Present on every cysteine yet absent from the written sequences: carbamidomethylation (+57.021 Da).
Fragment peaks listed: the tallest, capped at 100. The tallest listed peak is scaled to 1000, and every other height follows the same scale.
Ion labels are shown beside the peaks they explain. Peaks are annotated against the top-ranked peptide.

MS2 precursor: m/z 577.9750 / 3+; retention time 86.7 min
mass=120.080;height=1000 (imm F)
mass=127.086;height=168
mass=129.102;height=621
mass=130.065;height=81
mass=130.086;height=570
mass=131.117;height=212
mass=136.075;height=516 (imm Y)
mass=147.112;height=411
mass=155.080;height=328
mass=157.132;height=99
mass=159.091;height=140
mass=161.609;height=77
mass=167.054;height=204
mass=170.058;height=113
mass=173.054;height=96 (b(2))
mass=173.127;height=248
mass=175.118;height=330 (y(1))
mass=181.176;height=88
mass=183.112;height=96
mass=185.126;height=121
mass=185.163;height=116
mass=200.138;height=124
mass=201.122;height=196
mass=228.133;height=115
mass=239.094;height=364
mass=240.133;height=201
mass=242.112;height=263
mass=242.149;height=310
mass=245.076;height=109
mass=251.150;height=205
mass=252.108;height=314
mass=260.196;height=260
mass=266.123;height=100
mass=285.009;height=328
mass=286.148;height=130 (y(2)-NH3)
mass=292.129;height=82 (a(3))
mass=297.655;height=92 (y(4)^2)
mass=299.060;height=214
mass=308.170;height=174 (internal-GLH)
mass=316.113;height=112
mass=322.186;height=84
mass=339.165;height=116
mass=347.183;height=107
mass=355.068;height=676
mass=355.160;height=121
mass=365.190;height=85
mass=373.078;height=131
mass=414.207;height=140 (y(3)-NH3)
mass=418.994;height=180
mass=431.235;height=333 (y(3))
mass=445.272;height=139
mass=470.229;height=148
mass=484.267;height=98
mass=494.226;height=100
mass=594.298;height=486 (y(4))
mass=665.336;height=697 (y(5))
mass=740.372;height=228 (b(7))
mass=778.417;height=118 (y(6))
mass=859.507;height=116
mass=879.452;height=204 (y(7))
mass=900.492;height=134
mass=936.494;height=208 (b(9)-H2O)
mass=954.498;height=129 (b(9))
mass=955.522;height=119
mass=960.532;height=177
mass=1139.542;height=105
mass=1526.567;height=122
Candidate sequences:
1. DGFGLHLLTIAYQQR 0.99
PTMs: none; Elemental formula: C79H122N22O22; Precursor error: -4.2 ppm; Stretches of unproven order: D1-G2, F3-L7

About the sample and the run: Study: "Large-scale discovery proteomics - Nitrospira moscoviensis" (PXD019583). Sample from Nitrospira moscoviensis. Conditions of this sample: run type: fraction series; strain: M-1; genome: NZ_CP011801.1; material: cells; medium: NOB mineral salts medium with nitrite; setting: membrane bioreactor, steady state; extract: soluble protein fraction, high pH reversed-phase fractionated; fraction: high pH fraction 8. For digestion, trypsin was used. Spectra were acquired on Q Exactive.